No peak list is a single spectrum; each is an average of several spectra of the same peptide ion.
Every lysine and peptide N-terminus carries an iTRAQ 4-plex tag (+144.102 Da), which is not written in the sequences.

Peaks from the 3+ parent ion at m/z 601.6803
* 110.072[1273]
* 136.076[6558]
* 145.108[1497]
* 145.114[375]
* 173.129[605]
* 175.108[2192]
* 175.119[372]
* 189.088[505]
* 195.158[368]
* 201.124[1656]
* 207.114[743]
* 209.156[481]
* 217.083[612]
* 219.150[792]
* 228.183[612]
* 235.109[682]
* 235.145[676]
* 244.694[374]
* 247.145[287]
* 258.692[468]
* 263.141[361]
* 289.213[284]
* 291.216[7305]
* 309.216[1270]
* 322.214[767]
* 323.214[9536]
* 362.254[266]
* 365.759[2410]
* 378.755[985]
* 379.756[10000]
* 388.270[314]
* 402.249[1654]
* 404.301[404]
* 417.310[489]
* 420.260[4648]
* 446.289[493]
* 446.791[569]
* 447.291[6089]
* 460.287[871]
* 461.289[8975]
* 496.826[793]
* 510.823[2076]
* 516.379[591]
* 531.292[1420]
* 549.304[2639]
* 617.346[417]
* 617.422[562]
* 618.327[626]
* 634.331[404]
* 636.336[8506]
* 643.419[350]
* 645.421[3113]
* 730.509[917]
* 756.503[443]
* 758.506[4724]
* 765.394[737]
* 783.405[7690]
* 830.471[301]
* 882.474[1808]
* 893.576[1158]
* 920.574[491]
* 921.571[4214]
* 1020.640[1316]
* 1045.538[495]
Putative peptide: KVELYVFSEEK, 99%
Chemical formula: C76[13C]9H135N16[15N]3O23 | Bond coverage: 10 of 10 | Protein: Aminopeptidase N (M1AAP, O96935) | Order not shown by the fragments: none
Assigned peaks:
  136.076 imm Y
  145.108 cleaved tag
  189.088 int. SE-CO
  207.114 int. FS-CO
  209.156 b1(2+)
  217.083 int. SE
  219.150 int. VF-CO
  235.109 int. FS
  235.145 int. YV-CO
  247.145 int. VF
  258.692 b2(2+)
  263.141 int. YV
  291.216 y1
  323.214 b3(2+)
  379.756 b4(2+)
  402.249 y2-H2O
  417.310 b1
  420.260 y2
  461.289 b5(2+)
  510.823 b6(2+)
  516.379 b2
  531.292 y3-H2O
  549.304 y3
  617.422 a3
  618.327 y4-H2O
  636.336 y4
  645.421 b3
  730.509 a4
  758.506 b4
  765.394 y5-H2O
  783.405 y5
  882.474 y6
  893.576 a5
  921.571 b5
  1020.640 b6
  1045.538 y7

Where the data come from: This one is from Plasmodium falciparum. Peptides were fragmented with HCD.